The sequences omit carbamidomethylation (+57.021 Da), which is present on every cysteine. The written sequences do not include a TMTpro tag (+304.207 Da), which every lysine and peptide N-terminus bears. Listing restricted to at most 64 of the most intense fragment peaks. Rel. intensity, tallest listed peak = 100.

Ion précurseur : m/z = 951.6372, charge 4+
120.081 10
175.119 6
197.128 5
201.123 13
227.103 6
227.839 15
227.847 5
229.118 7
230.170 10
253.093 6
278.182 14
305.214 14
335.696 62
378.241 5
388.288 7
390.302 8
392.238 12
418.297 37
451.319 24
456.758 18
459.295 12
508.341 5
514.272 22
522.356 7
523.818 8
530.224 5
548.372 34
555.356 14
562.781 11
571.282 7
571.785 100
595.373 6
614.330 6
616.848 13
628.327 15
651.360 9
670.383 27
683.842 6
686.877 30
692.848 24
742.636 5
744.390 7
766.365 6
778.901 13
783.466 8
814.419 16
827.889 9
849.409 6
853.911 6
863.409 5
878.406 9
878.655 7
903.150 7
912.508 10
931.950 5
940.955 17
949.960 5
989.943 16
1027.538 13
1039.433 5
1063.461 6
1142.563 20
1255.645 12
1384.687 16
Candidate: IHDLEDDLEM[Oxidation]S[Phospho]S[Phospho]DAS[Phospho]DAS[Phospho]GEEGGRVPK (prob. 95%)
Mods: oxidation on M10, phosphorylation on S11, phosphorylation on S12, phosphorylation on S15 and phosphorylation on S18 | Formula: C131[13C]14H237N35[15N]4O69P4S | Monoisotopic mass: 3802.5258 Da | Mass error: -1.6 ppm | Intensity explained: 75% | Protein match: General transcription factor IIF subunit 1 (GTF2F1, P35269) | Protein's organism: Homo sapiens
Identified fragments:
mz,ion
451.319,y1+
548.372,y2+
459.295,y6++
523.818,y7++
616.848,y9++
418.297,b1+
555.356,b2+
278.182,b2++
670.383,b3+
335.696,b3++
783.466,b4+
392.238,b4++
912.508,b5+
456.758,b5++
1027.538,b6+
514.272,b6++
1142.563,b7+
571.785,b7++
1255.645,b8+
628.327,b8++
1384.687,b9+
692.848,b9++
766.365,b10++
651.360,y10-H3PO4++
686.877,y11-H3PO4++
744.390,y12-H3PO4++
827.889,y13-H3PO4++
863.409,y14-H3PO4++
562.781,b7-H2O++
683.842,b9-H2O++
390.302,a1+
197.128,VP internal
201.123,DL-CO internal
229.118,DL internal
253.093,HD internal
305.214,cleaved tag

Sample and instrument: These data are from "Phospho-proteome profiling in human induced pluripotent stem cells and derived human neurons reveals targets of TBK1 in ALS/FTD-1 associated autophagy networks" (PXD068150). The sample was sourced from Homo sapiens. Recorded for this sample: method: TMTpro 18-plex, Orbitrap HCD MS2. Digestion of the proteins employed trypsin. The data were collected using HCD fragmentation.